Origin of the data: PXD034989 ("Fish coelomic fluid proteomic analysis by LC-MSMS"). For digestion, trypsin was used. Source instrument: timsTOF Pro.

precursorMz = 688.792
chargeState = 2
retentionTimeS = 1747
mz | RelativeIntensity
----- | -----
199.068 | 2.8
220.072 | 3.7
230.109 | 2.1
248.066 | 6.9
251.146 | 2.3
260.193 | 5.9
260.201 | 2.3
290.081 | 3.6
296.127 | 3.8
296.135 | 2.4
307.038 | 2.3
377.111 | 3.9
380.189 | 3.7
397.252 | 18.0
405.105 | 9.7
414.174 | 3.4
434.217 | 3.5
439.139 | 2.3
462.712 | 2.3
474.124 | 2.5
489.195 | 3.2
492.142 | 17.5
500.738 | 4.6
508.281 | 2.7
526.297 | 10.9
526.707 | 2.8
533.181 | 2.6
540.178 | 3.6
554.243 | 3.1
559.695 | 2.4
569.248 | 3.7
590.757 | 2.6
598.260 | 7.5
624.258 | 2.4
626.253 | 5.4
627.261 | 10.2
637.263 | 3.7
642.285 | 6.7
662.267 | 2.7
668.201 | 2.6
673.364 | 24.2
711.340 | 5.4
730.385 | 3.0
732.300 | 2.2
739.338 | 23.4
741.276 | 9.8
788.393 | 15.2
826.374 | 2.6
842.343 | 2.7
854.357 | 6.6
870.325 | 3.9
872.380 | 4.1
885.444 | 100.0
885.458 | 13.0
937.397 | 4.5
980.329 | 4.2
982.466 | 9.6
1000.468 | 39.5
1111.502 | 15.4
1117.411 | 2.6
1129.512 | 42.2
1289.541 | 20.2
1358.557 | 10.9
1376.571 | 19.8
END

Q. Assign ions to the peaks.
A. {"260.193": "y2", "397.252": "y3", "526.297": "y4", "673.364": "y5", "788.393": "y6", "885.444": "y7", "1000.468": "y8", "500.738": "y8^2", "1129.512": "y9", "1289.541": "y10", "248.066": "b2", "377.111": "b3", "492.142": "b4", "980.329": "b8", "508.281": "y4-18", "434.217": "y7-18^2", "982.466": "y8-18", "1111.502": "y9-18", "474.124": "b4-18", "220.072": "a2", "1376.571": "precursor", "290.081": "internal-C[Carbamidomethyl]E", "380.189": "internal-EHL", "405.105": "internal-C[Carbamidomethyl]ED", "414.174": "internal-FEH", "489.195": "internal-PDFE", "626.253": "internal-PDFEH", "739.338": "internal-PDFEHL"}

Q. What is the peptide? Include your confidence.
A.
1) SC[Carbamidomethyl]EDPDFEHLK (prob. 0.99)

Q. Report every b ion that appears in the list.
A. b2, b3, b4 and b8.

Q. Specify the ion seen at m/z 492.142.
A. The signal at m/z 492.142 corresponds to b4, namely the first 4 residues (SCED), charge 1+.

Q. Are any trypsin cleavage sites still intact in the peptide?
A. No, none.

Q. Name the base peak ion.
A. The ion observed at m/z 885.444 is y7. It represents the last 7 residues (PDFEHLK), charge 1+.